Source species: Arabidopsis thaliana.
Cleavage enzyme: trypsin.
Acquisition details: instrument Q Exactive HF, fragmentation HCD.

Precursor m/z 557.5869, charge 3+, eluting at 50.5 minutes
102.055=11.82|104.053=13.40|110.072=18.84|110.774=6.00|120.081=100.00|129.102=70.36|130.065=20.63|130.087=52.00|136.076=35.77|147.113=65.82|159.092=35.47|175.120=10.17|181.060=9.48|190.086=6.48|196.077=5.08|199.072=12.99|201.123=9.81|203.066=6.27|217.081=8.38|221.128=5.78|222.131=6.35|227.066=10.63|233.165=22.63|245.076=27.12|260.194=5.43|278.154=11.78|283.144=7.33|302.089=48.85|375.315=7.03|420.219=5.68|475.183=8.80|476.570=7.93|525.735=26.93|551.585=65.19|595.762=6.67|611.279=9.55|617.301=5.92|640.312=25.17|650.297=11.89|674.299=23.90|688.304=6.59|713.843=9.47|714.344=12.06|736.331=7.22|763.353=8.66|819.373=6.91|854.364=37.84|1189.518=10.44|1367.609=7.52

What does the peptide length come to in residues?
Its length is 13 residues.

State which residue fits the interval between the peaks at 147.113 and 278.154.
Subtraction gives 131.041, which matches the residue mass of methionine (M) (131.040).

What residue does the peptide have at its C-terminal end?
K, lysine.

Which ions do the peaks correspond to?
ion	m/z
Imm-F	120.081
y1-H2O	129.102
y1	147.113
parent-H2O+++	551.585
y1-NH3	130.087
Imm-W	159.092
b2	245.076
y8++	525.735
y10++	640.312
Imm-M	104.053
y11++ M+1	714.344
y5	650.297
a1	102.055
y2	278.154
b2-H2O	227.066
b10-H2O	1189.518
y11++	713.843
b4-H2O	475.183
a2	217.081
b11-H2O++	688.304

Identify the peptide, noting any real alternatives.
1. EDFTKREDGEWMK (secure, 99%)